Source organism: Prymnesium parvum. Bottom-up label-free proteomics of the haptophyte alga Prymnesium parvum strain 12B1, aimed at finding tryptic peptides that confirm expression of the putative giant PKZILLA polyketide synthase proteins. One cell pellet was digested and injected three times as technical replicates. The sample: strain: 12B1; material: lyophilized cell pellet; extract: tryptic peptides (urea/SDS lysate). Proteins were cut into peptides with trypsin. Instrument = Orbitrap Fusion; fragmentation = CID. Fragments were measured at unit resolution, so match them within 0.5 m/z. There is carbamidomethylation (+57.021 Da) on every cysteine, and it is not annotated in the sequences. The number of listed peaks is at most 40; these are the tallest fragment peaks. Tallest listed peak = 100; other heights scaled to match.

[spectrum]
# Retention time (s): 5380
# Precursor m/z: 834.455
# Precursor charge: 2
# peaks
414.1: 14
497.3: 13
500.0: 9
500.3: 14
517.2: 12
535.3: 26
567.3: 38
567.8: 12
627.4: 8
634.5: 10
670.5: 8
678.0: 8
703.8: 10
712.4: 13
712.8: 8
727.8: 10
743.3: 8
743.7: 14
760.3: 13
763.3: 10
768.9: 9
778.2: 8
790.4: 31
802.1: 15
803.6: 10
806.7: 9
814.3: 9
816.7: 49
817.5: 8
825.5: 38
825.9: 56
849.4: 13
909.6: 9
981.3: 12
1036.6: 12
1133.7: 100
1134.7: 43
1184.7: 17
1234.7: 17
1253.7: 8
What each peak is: y4 at 500.3; b5-H2O at 517.2; b5 at 535.3; y11²⁺ at 567.3; y6 at 670.5; b7-NH3 at 712.4; precursor-H2O²⁺ at 825.5; b10-NH3 at 981.3; y10 at 1036.6; y11 at 1133.7; y11 isotope at 1134.7; y12 at 1234.7; a13 at 1253.7
Peptide matches:
#1 QFGTTPPPDGAVLVLR [90%]
Mods: none; Share of listed intensity explained: 47%; Backbone bonds with an ion: 5 of 15; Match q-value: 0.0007; Source protein: C2 domain-containing protein (AB1Y20_021316, A0AB34JJC5); Position in protein: 92-107; Neutral mass: 1666.895 Da; Residues whose order the peaks leave open: Q1-T4, P7-G10, A11-V12, L13-R16